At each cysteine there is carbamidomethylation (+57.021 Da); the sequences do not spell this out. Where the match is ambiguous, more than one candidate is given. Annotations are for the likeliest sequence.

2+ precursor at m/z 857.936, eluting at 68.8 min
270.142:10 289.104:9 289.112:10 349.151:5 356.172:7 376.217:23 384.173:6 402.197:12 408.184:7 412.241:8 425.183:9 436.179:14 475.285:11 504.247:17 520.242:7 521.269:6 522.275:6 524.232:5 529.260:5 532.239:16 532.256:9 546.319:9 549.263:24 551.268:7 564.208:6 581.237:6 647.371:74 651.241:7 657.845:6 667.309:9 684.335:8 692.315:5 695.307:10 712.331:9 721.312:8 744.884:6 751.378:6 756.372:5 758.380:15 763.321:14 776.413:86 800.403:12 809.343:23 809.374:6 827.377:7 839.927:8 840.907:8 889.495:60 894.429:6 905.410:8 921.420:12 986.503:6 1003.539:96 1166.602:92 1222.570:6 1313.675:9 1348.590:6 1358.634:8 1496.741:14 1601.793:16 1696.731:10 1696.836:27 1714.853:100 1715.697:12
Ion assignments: 1714.853 precursor; 1003.539 y10; 1166.602 y11; 776.413 y8; 647.371 y7; 889.495 y9; 549.263 b5; 376.217 y4; 809.343 b7-NH3; 532.239 b5-NH3; 1601.793 y15; 436.179 int SSNF; 1496.741 y14-H2O; 402.197 b4; 475.285 y5; 270.142 b3-H2O; 695.307 b6-NH3; 289.112 int SSN; 425.183 int NFY; 546.319 y6; 1313.675 y12; 712.331 b6; 684.335 a6; 520.242 int YNLE; 1222.570 b11-H2O; 986.503 y10-NH3; 521.269 a5; 349.151 int SNF
Leading candidate: LSSNFYNLETAVSAAK
Est. probability: 0.99
Molecular formula: C76H119N19O26
Matched intensity: 71%
Bond coverage: 10 of 15
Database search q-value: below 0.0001
From protein: Apolipoprotein B-100 isoform X1 (apobb.2, A0A9R0AKD4)
Measured neutral mass: 1713.857 Da
Order not fixed by the main ion series: S2-N4, S13-K16

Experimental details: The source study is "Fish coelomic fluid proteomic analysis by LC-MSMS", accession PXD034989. Proteolytic enzyme: trypsin. Spectrometer: timsTOF Pro.